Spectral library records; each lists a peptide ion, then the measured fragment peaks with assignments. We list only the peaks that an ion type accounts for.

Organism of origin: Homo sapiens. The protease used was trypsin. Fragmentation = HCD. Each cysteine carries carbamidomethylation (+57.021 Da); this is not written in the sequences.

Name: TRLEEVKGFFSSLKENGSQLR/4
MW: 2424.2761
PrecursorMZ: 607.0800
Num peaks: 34
120.0819 47 immonium F
175.1206 20 y1
177.1022 11 internal-GF-CO
205.0989 4 internal-GF
288.2058 6 y2
448.2575 14 b8-H2O 2+
457.2617 16 b8 2+
466.2547 22 y8 2+
500.2880 17 b4
560.3183 33 y5
566.3150 6 y10 2+
566.6415 14 y15 3+
584.6498 5 b15 3+
599.6634 18 y16 3+
601.3336 19 a5
602.5747 8 p-H2O 4+
602.8302 22 p-NH3 4+
603.0800 19 p-NH3 4+ M+1
603.3275 40 p-NH3 4+ M+2
609.8259 31 y11 2+
629.3292 96 b5
674.3624 63 y6
683.3678 48 y12 2+
700.4019 24 a6
728.3996 100 b6
756.9046 8 y13 2+
757.3997 14 y13 2+ M+1
776.8984 23 y14-NH3 2+
785.4111 93 y14 2+
803.4077 71 y7
840.9410 5 y15-NH3 2+
849.4573 18 y15 2+
856.4964 20 b7
931.5040 23 y8
Conf.: near certain, 99%

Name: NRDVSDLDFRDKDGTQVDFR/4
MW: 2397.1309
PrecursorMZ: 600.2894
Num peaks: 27
101.0714 14 immonium Q
112.0874 5 immonium R-NH3
120.0810 64 immonium F
131.0815 6 internal-GT-CO
158.0924 8 y1-NH3
159.0765 8 internal-GT
169.0971 5 internal-VS-H2O
175.1190 34 y1
187.1080 5 internal-VS
254.1258 5 b2-NH3
305.1590 6 y2-NH3
322.1872 100 y2
386.1776 9 b3
419.2063 5 y3-H2O
437.2143 19 y3
485.2415 6 b4
495.2488 5 y12 3+
536.2842 15 y4
547.2962 5 internal-FRDK
572.2789 6 b5
647.3148 12 y5-NH3
664.3404 13 y5
667.3094 5 b11 2+
687.3043 43 b6
800.3878 5 b7
822.4048 5 y7
915.4163 28 b8
Conf.: near certain, 99%

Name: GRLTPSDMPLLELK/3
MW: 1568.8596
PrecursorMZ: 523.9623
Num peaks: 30
129.1026 16 y1-H2O
130.0867 5 y1-NH3
147.1131 10 y1
183.1496 18 internal-PL-CO
199.1805 6 internal-LL-CO
211.1443 14 internal-PL
214.1295 3 b2
215.1399 2 internal-LT
227.1762 6 internal-LL
243.1340 7 internal-LE
260.1975 15 y2
282.1082 6 internal-PSD-H2O
300.1187 10 internal-PSD
324.2291 9 internal-PLL
356.2182 5 internal-LLE
371.2287 8 y3-H2O
389.2388 5 y3
410.2515 2 b4-H2O
428.2634 19 b4
453.2721 20 internal-PLLE
502.3239 16 y4
566.3561 7 internal-PLLEL
594.3377 4 b6-H2O
612.3484 3 b6
615.4073 11 y5
709.3585 5 b7-H2O
712.4612 54 y6
727.3746 100 b7
843.5045 4 y7
858.4177 12 b8
Conf.: near certain, 99%

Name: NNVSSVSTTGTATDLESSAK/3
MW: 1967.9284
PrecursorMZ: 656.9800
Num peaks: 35
129.1026 26 y1-H2O
130.0869 11 y1-NH3
131.0822 5 internal-TG-CO
147.1131 22 y1
159.0770 4 internal-TG
159.1132 5 internal-VS-CO
171.0766 12 internal-ST-H2O
185.0930 4 internal-TT-H2O
186.1243 4 internal-NV-CO
187.1086 6 internal-VS
189.0880 4 internal-ST
201.0990 4 a2
203.1031 5 internal-TT
212.0668 27 b2-NH3
214.1194 5 internal-NV
217.0829 4 internal-TD
229.0936 100 b2
256.1296 15 internal-VSS-H2O
274.1401 6 internal-VSS
300.1667 5 a3
305.1823 5 y3
311.1354 12 b3-NH3
328.1624 49 b3
392.2136 23 y4
398.1709 5 b4-NH3
521.2591 16 y5
601.2903 5 b6
634.3457 20 y6
749.3700 26 y7
850.4182 58 y8
921.4537 22 y9
1022.5081 10 y10
1061.5184 21 y11-H2O
1079.5289 18 y11
1162.5620 11 y12-H2O
Conf.: very likely, 90%